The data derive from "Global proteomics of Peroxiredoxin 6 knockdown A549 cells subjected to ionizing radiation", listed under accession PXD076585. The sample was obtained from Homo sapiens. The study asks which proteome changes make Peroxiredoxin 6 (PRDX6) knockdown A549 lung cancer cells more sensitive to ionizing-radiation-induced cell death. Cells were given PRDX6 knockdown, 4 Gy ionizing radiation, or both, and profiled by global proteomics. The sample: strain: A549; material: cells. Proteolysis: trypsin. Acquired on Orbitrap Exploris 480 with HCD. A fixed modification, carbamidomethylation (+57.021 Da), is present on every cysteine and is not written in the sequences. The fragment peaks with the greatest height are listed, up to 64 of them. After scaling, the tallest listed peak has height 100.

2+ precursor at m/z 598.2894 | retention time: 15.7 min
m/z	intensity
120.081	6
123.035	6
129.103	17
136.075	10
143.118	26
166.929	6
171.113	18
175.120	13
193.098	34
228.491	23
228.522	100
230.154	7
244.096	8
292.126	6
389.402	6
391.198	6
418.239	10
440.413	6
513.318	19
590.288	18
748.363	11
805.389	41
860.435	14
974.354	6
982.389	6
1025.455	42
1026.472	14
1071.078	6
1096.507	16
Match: unknown
Observed mass: 1194.564 Da